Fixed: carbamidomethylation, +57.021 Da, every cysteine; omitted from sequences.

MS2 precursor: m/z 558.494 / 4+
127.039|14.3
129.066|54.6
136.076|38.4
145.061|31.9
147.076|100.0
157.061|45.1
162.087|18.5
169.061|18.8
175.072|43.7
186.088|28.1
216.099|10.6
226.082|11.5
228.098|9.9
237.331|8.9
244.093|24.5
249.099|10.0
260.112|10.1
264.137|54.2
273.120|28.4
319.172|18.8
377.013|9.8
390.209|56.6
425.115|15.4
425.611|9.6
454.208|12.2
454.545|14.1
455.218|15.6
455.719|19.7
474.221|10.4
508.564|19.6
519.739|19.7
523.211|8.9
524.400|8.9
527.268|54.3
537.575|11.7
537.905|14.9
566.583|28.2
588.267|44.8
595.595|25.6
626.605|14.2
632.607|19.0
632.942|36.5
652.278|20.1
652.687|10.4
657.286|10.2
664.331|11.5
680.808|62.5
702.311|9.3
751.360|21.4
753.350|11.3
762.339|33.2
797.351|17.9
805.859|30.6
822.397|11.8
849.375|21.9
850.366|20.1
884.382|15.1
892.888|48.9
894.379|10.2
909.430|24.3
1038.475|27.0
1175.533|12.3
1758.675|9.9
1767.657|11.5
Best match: SSSGQSSSYGQHESASHHASGR
Assignment confidence: 99%
Modifications: none | Chemical formula: C87H131N33O37 | Theoretical neutral mass: 2229.9384 Da | Matched intensity: 73% | Cleavages seen: 16 of 21 | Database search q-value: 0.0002 | Observed mass: 2229.947 Da | Cleavage: one end was not made by the enzyme | Residues the ladder does not order: G4-Q5, G10-Q11, S20-R22
Peak annotations: 136.076 [imm(Y)]; 145.061 [internal SG]; 147.076 [a2]; 157.061 [b2-H2O]; 175.072 [b2]; 186.088 [internal GQ]; 216.099 [internal QS]; 244.093 [b3-H2O]; 264.137 [y5^2+]; 273.120 [internal SGQ]; 319.172 [y3]; 390.209 [y4]; 454.208 [y13^3+]; 454.545 [y13^3+ isotope]; 455.218 [y9^2+]; 508.564 [y14^3+]; 519.739 [y10^2+]; 527.268 [y5]; 537.575 [y15^3+]; 537.905 [y15^3+ isotope]; 566.583 [y16^3+]; 588.267 [y11^2+]; 595.595 [y17^3+]; 657.286 [y19^3+]; 664.331 [y6]; 680.808 [y13^2+]; 751.360 [y7]; 762.339 [y14^2+]; 797.351 [y15-NH3^2+]; 805.859 [y15^2+]; 822.397 [y8]; 849.375 [y16^2+]; 884.382 [y17-NH3^2+]; 892.888 [y17^2+]; 909.430 [y9]; 1038.475 [y10]; 1175.533 [y11]

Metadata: Source organism: Homo sapiens. Cell lysates (1 mg protein) enriched on multiplexed kinase inhibitor beads, eluted, reduced/alkylated, trypsin digested, C18 desalted; 120-min nanoLC gradient on 25 cm EASY-Spray C18, Orbitrap Exploris 480 DDA HCD. Conditions of this sample: strain: SMS-CTR; material: rhabdomyosarcoma cell line; genotype: HRAS Q61K mutant; extract: multiplexed kinase inhibitor bead enrichment. Proteolysis was carried out with trypsin. Fragmentation | HCD.